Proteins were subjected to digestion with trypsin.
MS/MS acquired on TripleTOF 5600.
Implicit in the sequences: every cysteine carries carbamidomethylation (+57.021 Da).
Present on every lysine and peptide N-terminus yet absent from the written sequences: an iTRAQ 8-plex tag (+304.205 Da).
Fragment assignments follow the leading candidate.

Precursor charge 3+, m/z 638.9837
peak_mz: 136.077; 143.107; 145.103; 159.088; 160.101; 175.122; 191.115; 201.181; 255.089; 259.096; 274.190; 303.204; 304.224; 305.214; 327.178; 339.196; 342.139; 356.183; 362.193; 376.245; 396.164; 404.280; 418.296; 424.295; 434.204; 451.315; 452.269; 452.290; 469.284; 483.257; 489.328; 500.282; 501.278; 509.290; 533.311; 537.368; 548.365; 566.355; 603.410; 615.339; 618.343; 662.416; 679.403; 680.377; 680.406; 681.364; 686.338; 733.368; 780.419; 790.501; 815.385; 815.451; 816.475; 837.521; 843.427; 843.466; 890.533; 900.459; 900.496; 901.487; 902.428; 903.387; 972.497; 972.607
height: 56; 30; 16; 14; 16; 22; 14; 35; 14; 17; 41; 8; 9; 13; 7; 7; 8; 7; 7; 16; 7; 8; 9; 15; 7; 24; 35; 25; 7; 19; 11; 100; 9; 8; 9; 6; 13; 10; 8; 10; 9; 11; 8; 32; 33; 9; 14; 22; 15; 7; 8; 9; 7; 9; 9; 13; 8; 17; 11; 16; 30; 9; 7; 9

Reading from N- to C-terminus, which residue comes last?
Arginine, symbol R.

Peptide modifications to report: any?
No, none.

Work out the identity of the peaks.
* 136.08 = Imm-Y
* 175.12 = y1
* 274.19 = y2
* 305.21 = whole tag
* 483.26 = y4-NH3
* 500.28 = y4
* 537.37 = a2
* 686.34 = y6
* 815.39 = y7
* 843.47 = b4
* 900.46 = b5
* 902.43 = y8

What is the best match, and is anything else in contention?
  FLDYGLSEADPEVR, probability 99%

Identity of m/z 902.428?
m/z 902.428: y8, the last 8 residues (SEADPEVR), charge 1+.

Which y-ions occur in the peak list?
y1, y2, y4, y6, y7 and y8.